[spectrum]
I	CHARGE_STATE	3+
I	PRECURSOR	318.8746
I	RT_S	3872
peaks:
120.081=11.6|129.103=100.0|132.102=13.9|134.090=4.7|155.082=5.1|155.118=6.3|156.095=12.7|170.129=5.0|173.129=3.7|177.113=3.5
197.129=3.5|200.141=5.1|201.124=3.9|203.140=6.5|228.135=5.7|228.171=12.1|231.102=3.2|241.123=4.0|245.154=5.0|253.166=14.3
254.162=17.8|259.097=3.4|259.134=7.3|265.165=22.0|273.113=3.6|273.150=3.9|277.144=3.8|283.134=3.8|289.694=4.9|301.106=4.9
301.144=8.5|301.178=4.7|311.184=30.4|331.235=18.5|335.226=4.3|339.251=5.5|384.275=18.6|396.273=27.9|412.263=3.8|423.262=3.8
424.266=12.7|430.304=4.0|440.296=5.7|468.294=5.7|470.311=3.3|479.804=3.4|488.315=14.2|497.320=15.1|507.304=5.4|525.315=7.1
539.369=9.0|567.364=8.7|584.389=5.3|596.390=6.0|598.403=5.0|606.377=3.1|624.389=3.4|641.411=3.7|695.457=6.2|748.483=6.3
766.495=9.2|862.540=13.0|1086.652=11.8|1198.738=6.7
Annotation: y1 132.10, y2 203.14, y3 331.24, y4 430.30, b2 155.08, b3 311.18, b3++ 156.10, b4 424.27, b5 525.32, b6 624.39, b8++ 412.26, y8-H2O++ 440.30, b5-H2O 507.30, b6-H2O 606.38, a4 396.27, a5 497.32, a6 596.39, PRLT internal 468.29, RLTV internal 470.31, PRLTV internal 567.36, PRLTVK internal 695.46
Match: GPRLTVKAL [secure]
Molecular formula: C43H79N13O11 | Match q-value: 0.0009 | Source protein: Ubiquitin carboxyl-terminal hydrolase 48 (USP48, Q86UV5) | Protein positions: 545-553 | Species: Homo sapiens | Observed mass: 953.602 Da

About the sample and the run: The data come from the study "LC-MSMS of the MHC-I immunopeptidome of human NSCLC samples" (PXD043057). Origin (species): Homo sapiens. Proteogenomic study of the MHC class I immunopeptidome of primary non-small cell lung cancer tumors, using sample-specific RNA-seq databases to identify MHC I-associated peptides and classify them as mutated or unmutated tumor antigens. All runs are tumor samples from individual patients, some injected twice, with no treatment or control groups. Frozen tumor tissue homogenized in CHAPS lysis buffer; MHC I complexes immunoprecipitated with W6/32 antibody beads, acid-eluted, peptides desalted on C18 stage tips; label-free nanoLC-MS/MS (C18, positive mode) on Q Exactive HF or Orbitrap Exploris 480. Sample details: material: lung tumor tissue; clinical group: non-small cell lung carcinoma; extract: MHC class I immunoprecipitation (W6/32), eluted peptides. No protease step here; the peptides were measured undigested.